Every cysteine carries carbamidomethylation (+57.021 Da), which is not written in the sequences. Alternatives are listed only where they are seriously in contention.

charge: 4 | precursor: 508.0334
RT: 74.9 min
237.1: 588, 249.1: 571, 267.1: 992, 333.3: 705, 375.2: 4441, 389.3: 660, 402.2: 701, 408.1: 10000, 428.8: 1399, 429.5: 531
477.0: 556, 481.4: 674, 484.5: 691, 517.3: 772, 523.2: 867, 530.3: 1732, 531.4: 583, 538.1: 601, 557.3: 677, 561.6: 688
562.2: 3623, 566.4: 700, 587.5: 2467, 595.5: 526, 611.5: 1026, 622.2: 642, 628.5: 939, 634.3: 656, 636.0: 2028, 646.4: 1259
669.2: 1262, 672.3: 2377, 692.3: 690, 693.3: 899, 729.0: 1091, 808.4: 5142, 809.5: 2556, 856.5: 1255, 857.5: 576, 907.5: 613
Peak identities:
517.3: y4
646.4: y5
856.5: y7
428.8: y7++
562.2: y9++
375.2: y9+++
611.5: y10++
408.1: y10+++
669.2: y11++
530.3: b4
808.4: b6
907.5: b7
523.2: b8++
587.5: b9++
636.0: b10++
692.3: b11++
531.4: b4 M+1
809.5: b6 M+1
857.5: y7 M+1
Rank 1: FRLLYDVHEPIEKKIE
Certainty: very high
Mods: none
Chemical formula: C95H149N23O26
Calculated monoisotopic mass: 2028.1044 Da
Mass error: +0.0 ppm
Bonds covered: 9 of 15
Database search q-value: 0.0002
Source protein: C-1-tetrahydrofolate synthase, cytoplasmic (SPBC839.16, Q8WZJ7)
Location: 815-830
Protein's organism: Schizosaccharomyces pombe
Precursor neutral mass: 2028.104 Da
Stretches of unproven order: F1-L4, K13-E16

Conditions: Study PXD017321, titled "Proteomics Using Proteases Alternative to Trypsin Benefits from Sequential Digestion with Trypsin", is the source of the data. Species: Schizosaccharomyces pombe OY26. Cells lysed in RIPA with protease inhibitors, short in-gel run on 4-12% Bis-Tris gel, reduction/alkylation, in-gel digestion (AspN or GluC, 16 h), C18 StageTip desalting; nanoLC C18 110 min gradient, Orbitrap Elite, top-20 CID in ion trap. Conditions of this sample: strain: oy26; material: whole cell lysate; extract: in-gel digest with GluC. The peptides come from proteins digested with Glu-C. Instrument = LTQ Orbitrap Elite; fragmentation = CID. Fragment tolerance: 0.5 m/z.